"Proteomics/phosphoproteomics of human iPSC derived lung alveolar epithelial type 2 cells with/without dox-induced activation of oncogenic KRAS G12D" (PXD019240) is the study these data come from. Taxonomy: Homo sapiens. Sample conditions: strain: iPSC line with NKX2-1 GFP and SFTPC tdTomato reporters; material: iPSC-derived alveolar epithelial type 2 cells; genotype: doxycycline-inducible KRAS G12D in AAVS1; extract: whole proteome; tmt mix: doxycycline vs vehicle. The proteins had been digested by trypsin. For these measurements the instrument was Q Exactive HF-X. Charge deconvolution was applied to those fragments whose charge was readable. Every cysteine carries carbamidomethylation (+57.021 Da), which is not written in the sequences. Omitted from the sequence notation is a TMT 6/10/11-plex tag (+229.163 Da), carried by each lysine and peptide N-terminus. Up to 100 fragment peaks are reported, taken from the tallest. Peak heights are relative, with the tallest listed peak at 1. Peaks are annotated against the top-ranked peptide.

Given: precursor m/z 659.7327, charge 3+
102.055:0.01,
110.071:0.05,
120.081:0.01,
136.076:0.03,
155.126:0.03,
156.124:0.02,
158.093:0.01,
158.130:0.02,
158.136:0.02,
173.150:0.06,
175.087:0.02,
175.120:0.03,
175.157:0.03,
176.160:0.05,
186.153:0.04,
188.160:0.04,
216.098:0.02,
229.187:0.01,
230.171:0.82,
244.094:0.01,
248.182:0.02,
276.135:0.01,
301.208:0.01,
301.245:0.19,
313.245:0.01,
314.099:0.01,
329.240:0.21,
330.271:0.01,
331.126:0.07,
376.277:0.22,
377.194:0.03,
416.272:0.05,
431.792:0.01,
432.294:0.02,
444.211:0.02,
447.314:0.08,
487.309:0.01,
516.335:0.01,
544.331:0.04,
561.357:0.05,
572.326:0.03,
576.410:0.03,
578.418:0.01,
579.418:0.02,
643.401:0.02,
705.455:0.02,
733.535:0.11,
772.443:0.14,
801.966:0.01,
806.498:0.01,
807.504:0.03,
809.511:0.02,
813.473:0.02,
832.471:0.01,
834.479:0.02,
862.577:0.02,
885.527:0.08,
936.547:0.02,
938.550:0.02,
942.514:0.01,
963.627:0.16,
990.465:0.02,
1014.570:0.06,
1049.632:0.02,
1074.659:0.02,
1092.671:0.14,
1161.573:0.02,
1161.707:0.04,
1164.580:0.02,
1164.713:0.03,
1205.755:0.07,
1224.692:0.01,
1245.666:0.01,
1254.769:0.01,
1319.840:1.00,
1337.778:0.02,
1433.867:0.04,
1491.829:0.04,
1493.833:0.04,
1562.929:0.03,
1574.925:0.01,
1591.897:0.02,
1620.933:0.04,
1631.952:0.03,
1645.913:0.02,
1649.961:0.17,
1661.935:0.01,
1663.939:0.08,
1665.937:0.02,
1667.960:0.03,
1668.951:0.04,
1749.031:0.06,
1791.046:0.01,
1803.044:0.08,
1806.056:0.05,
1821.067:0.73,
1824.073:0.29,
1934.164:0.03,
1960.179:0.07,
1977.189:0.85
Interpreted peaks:
mz,ion
102.055,E immonium
230.171,intact tag
301.245,a1
329.240,b1
331.126,internal SQD
376.277,y1
416.272,b2
431.792,y3++
444.211,internal SQDL
516.335,a3
544.331,b3
733.535,y2
772.443,b5
862.577,y3
885.527,b6
963.627,y4
1014.570,b7
1074.659,y5-H2O
1092.671,y5
1205.755,y6
1433.867,y8
1977.189,precursor
Candidate: VSQDLIETEKK
ID confidence: near certain, 99%
Theoretical neutral mass: 1976.1762 Da | Intensity explained: 44% | Bond coverage: 9 of 10 | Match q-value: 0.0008 | Protein: Isoform 4 of Inhibitor of nuclear factor kappa-B kinase-interacting protein (IKBIP, Q70UQ0-4) | Protein's organism: Homo sapiens | Order not shown by the fragments: D4-L5